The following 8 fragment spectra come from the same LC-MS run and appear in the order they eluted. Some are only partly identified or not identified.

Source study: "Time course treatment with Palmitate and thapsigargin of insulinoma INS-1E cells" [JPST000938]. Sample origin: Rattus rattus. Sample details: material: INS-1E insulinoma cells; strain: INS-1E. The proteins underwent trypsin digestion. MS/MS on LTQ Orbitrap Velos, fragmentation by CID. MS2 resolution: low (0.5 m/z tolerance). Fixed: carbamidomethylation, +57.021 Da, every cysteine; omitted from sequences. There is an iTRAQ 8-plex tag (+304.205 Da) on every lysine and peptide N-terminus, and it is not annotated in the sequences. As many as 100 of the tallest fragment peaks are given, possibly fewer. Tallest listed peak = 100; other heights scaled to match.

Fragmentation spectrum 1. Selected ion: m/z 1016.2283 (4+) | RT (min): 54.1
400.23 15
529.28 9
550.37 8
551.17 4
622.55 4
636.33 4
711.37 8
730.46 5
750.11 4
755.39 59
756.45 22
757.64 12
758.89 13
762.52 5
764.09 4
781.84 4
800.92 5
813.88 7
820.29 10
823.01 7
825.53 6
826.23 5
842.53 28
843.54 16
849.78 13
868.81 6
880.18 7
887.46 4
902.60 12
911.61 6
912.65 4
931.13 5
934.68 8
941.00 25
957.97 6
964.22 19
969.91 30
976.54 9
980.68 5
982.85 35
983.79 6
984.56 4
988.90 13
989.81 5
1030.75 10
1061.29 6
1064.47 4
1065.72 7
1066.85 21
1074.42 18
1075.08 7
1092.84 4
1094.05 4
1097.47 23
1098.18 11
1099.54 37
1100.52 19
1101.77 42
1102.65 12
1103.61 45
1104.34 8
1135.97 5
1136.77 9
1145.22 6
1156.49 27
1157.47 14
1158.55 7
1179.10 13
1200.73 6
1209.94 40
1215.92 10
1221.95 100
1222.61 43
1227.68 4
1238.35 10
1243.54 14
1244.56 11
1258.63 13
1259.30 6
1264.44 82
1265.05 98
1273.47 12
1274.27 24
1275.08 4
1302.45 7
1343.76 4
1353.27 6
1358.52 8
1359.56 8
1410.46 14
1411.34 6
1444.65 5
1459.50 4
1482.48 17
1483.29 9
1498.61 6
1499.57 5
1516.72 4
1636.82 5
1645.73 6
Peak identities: 400.23 (y_3) | 529.28 (y_4) | 755.39 (y_6) | 842.53 (y_7) | 1099.54 (y_9) | 550.37 (y_9++) | 1156.49 (y_10) | 1243.54 (y_11) | 1358.52 (y_12) | 1459.50 (y_13) | 730.46 (y_13++) | 1516.72 (y_14) | 758.89 (y_14++) | 823.01 (y_16++) | 887.46 (y_17++) | 911.61 (b_6) | 636.33 (b_9++) | 1030.75 (b_17++) | 711.37 (b_18+++) | 1101.77 (b_19++) | 1145.22 (b_20++) | 1209.94 (b_21++) | 1238.35 (b_22++) | 1273.47 (b_23++) | 849.78 (b_23+++) | 1410.46 (b_26++) | 1482.48 (b_28++) | 1074.42 (b_30+++) | 1103.61 (b_31+++) | 1221.95 (b_34+++) | 1264.44 (b_35+++) | 1498.61 (y_14-H2O) | 756.45 (y_6 isotope) | 843.54 (y_7 isotope) | 912.65 (b_6 isotope) | 1100.52 (y_9 isotope) | 1157.47 (y_10 isotope) | 1244.56 (y_11 isotope) | 1359.56 (y_12 isotope)
Best hit: GHAELVCLSGPHPVTEAAASEGAGTDSGPCSPEEQPR 99%
Formula: C161[13C]7H265N50[15N]O62S2
Precursor mass error: +1.1 ppm
Explained intensity: 53%
Measured neutral mass: 4060.884 Da
Residues the ladder does not order: G1-V6, C7-S9, G10-A17, P29-C30, P32-E33, P36-R37

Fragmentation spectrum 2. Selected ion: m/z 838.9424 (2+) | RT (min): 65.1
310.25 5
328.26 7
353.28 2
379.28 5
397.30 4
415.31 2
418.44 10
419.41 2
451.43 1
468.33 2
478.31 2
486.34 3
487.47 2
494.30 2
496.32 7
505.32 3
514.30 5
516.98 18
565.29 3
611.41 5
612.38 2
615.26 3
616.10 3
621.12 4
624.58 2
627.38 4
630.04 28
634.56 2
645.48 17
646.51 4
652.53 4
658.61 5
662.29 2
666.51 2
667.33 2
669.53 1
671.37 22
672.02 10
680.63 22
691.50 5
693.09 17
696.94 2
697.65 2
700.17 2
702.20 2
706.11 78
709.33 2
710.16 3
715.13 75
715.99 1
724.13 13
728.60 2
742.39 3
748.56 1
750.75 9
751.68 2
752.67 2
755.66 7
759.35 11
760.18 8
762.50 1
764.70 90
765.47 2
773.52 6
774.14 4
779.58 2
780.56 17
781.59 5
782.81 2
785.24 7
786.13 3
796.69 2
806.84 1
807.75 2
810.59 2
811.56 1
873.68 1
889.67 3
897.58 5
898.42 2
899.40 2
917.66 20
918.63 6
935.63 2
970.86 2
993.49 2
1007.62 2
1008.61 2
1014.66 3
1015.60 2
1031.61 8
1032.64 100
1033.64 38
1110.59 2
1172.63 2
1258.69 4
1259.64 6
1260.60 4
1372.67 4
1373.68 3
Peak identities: none
Best hit: not identified
Measured neutral mass: 1675.870 Da

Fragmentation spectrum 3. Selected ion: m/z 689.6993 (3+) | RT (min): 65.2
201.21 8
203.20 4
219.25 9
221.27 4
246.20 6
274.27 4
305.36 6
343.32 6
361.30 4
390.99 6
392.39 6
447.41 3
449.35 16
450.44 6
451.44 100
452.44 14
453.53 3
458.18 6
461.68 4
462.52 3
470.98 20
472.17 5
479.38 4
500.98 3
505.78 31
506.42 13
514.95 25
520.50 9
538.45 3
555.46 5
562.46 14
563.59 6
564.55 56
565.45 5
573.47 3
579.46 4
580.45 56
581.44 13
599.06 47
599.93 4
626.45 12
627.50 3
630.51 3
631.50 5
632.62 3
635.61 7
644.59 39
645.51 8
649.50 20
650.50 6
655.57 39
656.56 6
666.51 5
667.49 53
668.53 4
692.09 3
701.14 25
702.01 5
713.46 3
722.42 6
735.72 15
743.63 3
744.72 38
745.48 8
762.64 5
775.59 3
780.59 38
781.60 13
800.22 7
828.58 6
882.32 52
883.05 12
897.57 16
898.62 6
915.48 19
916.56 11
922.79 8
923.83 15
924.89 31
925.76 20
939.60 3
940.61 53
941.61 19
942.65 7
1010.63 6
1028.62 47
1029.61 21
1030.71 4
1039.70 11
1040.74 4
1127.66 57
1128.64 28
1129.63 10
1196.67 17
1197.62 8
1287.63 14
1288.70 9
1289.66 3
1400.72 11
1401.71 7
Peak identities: 451.44 (y_1) | 580.45 (y_2) | 667.49 (y_3) | 780.59 (y_4) | 940.61 (y_5) | 470.98 (y_5++) | 1039.70 (y_6) | 520.50 (y_6++) | 392.39 (b_1) | 479.38 (b_2) | 626.45 (b_3) | 713.46 (b_4) | 828.58 (b_5) | 915.48 (b_6) | 1028.62 (b_7) | 514.95 (b_7++) | 1127.66 (b_8) | 564.55 (b_8++) | 1287.63 (b_9) | 644.59 (b_9++) | 1400.72 (b_10) | 701.14 (b_10++) | 744.72 (b_11++) | 562.46 (y_2-H2O) | 649.50 (y_3-H2O) | 762.64 (y_4-H2O) | 897.57 (b_6-H2O) | 449.35 (b_6-H2O++) | 1010.63 (b_7-H2O) | 505.78 (b_7-H2O++) | 735.72 (b_11-H2O++) | 452.44 (y_1 isotope) | 563.59 (y_2-H2O isotope) | 581.44 (y_2 isotope) | 627.50 (b_3 isotope) | 668.53 (y_3 isotope) | 781.60 (y_4 isotope) | 898.62 (b_6-H2O isotope) | 916.56 (b_6 isotope) | 941.61 (y_5 isotope) | 1029.61 (b_7 isotope) | 1040.74 (y_6 isotope) | 1128.64 (b_8 isotope) | 1288.70 (b_9 isotope) | 1401.71 (b_10 isotope)
Best hit: SSFSDSLVCISEK 99%
Formula: C75[13C]14H147N21[15N]2O30S
Precursor mass error: -2.6 ppm
Explained intensity: 67%
Measured neutral mass: 2066.076 Da
Residues the ladder does not order: none

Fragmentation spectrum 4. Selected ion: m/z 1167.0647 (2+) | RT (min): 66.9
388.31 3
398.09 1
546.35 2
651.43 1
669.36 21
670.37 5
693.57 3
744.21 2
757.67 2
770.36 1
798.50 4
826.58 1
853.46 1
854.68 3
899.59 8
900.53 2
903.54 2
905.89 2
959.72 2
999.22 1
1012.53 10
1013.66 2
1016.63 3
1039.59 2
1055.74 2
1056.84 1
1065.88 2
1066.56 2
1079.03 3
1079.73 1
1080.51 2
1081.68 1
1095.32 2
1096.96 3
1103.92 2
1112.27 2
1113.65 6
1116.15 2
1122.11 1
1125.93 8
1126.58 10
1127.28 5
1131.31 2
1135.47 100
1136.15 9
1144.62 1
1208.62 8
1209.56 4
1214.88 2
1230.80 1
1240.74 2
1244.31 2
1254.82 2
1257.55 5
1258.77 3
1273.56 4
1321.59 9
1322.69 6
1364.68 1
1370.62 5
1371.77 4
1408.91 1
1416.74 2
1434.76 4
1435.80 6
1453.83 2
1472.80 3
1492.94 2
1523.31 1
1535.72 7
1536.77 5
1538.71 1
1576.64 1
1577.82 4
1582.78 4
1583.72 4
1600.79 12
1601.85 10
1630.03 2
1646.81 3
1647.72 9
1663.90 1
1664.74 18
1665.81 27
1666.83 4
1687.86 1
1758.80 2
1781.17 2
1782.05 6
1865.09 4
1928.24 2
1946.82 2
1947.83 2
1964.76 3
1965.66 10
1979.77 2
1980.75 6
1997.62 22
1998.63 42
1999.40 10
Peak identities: 669.36 (y_6) | 798.50 (y_7) | 899.59 (y_8) | 1012.53 (y_9) | 1125.93 (y_10) | 1208.62 (b_7) | 1321.59 (b_8) | 1434.76 (b_9) | 1535.72 (b_10) | 1664.74 (b_11) | 1946.82 (b_14) | 1646.81 (b_11-H2O) | 1647.72 (b_11-NH3) | 670.37 (y_6 isotope) | 900.53 (y_8 isotope) | 1013.66 (y_9 isotope) | 1209.56 (b_7 isotope) | 1322.69 (b_8 isotope) | 1536.77 (b_10 isotope) | 1947.83 (b_14 isotope)
Best hit: TM(+15.99)GFCYQILTEPNADPR 99%
Formula: C94[13C]7H157N26[15N]O32S2
Precursor mass error: +0.6 ppm
Explained intensity: 25%
Measured neutral mass: 2332.115 Da
Residues the ladder does not order: T1-Q7, P12-A14, D15-R17

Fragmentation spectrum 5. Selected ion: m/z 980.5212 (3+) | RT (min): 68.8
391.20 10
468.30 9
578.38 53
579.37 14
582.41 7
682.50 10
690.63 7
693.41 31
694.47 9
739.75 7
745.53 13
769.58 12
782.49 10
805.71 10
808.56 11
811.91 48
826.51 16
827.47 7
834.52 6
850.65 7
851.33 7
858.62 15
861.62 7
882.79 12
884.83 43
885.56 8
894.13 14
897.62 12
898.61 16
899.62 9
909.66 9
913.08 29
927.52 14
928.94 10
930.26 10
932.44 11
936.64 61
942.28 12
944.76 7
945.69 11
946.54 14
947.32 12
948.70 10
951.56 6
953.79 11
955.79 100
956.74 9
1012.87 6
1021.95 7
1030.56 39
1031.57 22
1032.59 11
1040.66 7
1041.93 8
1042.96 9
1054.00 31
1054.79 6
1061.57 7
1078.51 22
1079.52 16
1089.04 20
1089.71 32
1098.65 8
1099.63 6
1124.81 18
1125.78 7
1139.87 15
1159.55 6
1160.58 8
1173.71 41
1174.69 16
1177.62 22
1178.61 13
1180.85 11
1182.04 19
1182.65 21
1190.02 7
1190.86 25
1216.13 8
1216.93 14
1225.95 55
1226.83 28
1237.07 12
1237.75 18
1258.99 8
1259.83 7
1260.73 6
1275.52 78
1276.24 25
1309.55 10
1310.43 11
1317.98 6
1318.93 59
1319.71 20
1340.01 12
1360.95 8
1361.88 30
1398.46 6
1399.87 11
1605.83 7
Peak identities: 391.20 (y_4) | 834.52 (y_9) | 1030.56 (y_11) | 944.76 (y_15++) | 682.50 (b_3) | 769.58 (b_4) | 898.61 (b_5) | 955.79 (b_11++) | 1054.00 (b_13++) | 1089.04 (b_14++) | 1139.87 (b_15++) | 1190.02 (b_16++) | 1225.95 (b_17++) | 1275.52 (b_18++) | 1340.01 (b_19++) | 946.54 (b_11-H2O++) | 927.52 (a_6) | 899.62 (b_5 isotope) | 1031.57 (y_11 isotope)
Best hit: TYLSEGPYYVKPVATTAVEGAD 99%
Formula: C120[13C]14H207N29[15N]2O42
Precursor mass error: -0.3 ppm
Explained intensity: 28%
Measured neutral mass: 2938.542 Da
Residues the ladder does not order: T1-L3, G6-P7, Y8-K11, P12-V13, G20-D22

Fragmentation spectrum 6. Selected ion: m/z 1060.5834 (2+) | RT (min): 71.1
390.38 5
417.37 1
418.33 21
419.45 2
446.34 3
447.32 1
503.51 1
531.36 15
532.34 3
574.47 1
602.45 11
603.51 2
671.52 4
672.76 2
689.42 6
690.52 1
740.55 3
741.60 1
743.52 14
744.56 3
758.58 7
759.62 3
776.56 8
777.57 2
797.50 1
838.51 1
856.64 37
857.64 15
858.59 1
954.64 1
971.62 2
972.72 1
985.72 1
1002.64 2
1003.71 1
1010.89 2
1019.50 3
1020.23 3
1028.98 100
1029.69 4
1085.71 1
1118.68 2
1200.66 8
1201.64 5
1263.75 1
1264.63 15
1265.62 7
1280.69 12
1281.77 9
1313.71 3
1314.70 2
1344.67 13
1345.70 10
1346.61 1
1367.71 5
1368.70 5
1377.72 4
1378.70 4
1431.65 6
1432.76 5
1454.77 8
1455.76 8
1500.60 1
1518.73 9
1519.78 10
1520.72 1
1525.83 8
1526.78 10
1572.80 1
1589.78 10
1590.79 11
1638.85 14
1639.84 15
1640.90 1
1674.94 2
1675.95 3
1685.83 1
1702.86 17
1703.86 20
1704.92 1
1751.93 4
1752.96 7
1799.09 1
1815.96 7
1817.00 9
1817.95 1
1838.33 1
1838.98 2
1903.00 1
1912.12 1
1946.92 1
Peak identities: 446.34 (y_4) | 743.52 (y_7) | 856.64 (y_8) | 971.62 (y_9) | 1344.67 (y_12) | 1431.65 (y_13) | 1518.73 (y_14) | 1589.78 (y_15) | 1702.86 (y_16) | 418.33 (b_1) | 531.36 (b_2) | 602.45 (b_3) | 689.42 (b_4) | 776.56 (b_5) | 1002.64 (b_7) | 1264.63 (b_9) | 1377.72 (b_10) | 671.52 (b_4-H2O) | 758.58 (b_5-H2O) | 1815.96 (b_15-NH3) | 390.38 (a_1) | 419.45 (b_1 isotope) | 447.32 (y_4 isotope) | 532.34 (b_2 isotope) | 603.51 (b_3 isotope) | 690.52 (b_4 isotope) | 744.56 (y_7 isotope) | 759.62 (b_5-H2O isotope) | 777.57 (b_5 isotope) | 857.64 (y_8 isotope) | 972.72 (y_9 isotope) | 1003.71 (b_7 isotope) | 1265.62 (b_9 isotope) | 1345.70 (y_12 isotope) | 1378.70 (b_10 isotope) | 1432.76 (y_13 isotope) | 1519.78 (y_14 isotope) | 1590.79 (y_15 isotope) | 1703.86 (y_16 isotope) | 1817.00 (b_15-NH3 isotope)
Best hit: IIASSPEM(+15.99)DLPTVSALR 99%
Formula: C85[13C]7H158N23[15N]O30S
Precursor mass error: +1.0 ppm
Explained intensity: 54%
Measured neutral mass: 2119.152 Da
Residues the ladder does not order: P6-E7, P11-V13, S14-R17

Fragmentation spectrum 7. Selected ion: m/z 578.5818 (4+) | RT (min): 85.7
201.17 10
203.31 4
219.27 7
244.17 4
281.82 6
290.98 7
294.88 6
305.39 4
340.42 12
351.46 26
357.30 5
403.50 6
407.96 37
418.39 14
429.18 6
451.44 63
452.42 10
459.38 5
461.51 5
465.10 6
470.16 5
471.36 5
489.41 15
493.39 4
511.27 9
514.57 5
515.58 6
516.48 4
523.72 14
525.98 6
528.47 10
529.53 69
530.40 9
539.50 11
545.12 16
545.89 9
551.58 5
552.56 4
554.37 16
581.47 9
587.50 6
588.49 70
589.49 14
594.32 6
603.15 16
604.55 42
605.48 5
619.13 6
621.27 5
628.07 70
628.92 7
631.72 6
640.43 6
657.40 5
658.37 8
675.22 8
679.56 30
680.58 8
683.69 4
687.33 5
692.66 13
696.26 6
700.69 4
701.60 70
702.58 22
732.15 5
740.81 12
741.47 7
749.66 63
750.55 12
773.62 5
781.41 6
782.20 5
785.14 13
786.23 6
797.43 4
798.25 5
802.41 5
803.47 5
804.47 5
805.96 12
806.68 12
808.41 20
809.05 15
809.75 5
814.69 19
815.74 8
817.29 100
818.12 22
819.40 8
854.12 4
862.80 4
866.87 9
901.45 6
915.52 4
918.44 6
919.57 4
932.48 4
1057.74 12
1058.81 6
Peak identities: 451.44 (y_1) | 679.56 (y_3) | 340.42 (y_3++) | 750.55 (y_4) | 554.37 (y_8++) | 628.07 (y_9++) | 692.66 (y_10++) | 749.66 (y_11++) | 805.96 (y_12++) | 418.39 (b_1) | 489.41 (b_2) | 588.49 (b_3) | 701.60 (b_4) | 351.46 (b_4++) | 814.69 (b_5) | 407.96 (b_5++) | 1057.74 (b_7) | 529.53 (b_7++) | 603.15 (b_8++) | 817.29 (b_13++) | 866.87 (b_14++) | 452.42 (y_1 isotope) | 589.49 (b_3 isotope) | 680.58 (y_3 isotope) | 702.58 (b_4 isotope) | 815.74 (b_5 isotope) | 1058.81 (b_7 isotope)
Best hit: IAVILNEFGEGNAVEK 99%
Formula: C90[13C]14H171N25[15N]2O31
Precursor mass error: -2.8 ppm
Explained intensity: 60%
Measured neutral mass: 2310.298 Da
Residues the ladder does not order: G9-N12

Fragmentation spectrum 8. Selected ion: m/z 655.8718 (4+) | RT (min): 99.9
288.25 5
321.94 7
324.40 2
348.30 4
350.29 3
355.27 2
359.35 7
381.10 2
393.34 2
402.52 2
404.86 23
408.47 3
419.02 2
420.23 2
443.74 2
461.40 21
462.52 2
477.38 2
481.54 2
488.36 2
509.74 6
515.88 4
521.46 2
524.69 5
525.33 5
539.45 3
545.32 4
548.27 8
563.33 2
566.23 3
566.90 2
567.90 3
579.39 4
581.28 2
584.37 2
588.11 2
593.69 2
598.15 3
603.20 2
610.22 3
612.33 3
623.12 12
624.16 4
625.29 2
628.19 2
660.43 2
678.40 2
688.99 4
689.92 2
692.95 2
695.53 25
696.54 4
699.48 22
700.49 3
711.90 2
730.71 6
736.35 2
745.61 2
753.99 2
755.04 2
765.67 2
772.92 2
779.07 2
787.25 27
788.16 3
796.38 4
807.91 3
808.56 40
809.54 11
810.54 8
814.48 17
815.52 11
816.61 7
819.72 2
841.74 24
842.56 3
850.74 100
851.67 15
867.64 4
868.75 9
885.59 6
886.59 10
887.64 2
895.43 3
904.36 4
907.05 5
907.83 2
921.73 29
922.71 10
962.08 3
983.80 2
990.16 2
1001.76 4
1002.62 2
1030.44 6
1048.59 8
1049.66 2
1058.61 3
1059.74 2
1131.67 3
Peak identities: 288.25 (y_2) | 359.35 (y_3) | 488.36 (y_4) | 545.32 (y_5) | 699.48 (y_7) | 814.48 (y_8) | 885.59 (y_9) | 1048.59 (y_10) | 688.99 (y_13++) | 745.61 (y_14++) | 850.74 (y_16++) | 907.05 (y_17++) | 695.53 (b_4) | 808.56 (b_5) | 404.86 (b_5++) | 921.73 (b_6) | 461.40 (b_6++) | 623.12 (b_9++) | 787.25 (b_12++) | 868.75 (b_13++) | 841.74 (y_16-H2O++) | 696.54 (b_4 isotope) | 700.49 (y_7 isotope) | 809.54 (b_5 isotope) | 815.52 (y_8 isotope) | 922.71 (b_6 isotope) | 1049.66 (y_10 isotope)
Best hit: TAAFLLPILSQIYADGPGEALR 99%
Formula: C114[13C]7H194N29[15N]O34
Precursor mass error: +0.1 ppm
Explained intensity: 65%
Measured neutral mass: 2619.458 Da
Residues the ladder does not order: T1-F4, P7-I8, S10-I12, G16-P17, L21-R22